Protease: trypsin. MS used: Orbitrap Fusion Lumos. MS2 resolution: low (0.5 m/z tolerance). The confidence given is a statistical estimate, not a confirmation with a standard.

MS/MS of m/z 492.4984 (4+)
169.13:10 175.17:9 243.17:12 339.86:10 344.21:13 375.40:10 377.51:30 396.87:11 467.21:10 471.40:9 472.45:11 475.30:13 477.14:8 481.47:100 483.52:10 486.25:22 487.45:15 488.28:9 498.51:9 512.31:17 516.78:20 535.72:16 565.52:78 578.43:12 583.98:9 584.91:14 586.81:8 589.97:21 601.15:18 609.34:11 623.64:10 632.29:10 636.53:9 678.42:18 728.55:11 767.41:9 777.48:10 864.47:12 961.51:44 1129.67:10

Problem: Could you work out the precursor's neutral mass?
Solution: 1965.964 Da [(m/z − 1.00728) × 4].

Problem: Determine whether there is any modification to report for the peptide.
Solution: No, there is none to report.

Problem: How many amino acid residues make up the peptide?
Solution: 19 residues.

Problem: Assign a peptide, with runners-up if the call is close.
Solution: NQTPAPSAAPAPSSSKYHR - 99%

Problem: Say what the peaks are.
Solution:
y1: 175.17
b2: 243.17
b3: 344.21
y10+++: 377.51
y3: 475.30
y8++: 481.47
y14+++: 486.25
b5: 512.31
y9++: 516.78
y10++: 565.52
b13-H2O++: 586.81
y11++: 601.15
b6: 609.34
y12++: 636.53
b7-H2O: 678.42
y14++: 728.55
b8: 767.41
y6: 777.48
y7: 864.47
y8: 961.51
y10: 1129.67

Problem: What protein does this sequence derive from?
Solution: Disco-interacting protein 2 homolog B isoform X1 (DIP2B, A0ABM5FNM4), residues 70 to 88.

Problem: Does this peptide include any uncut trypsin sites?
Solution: Yes; the enzyme missed 1, after K16.

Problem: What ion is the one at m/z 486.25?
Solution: The ion y14+++ gives the peak at m/z 486.25; it corresponds to the last 14 residues (PSAAPAPSSSKYHR), charge 3+.

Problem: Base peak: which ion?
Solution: m/z 481.47 is y8++: the last 8 residues (PSSSKYHR), charge 2+.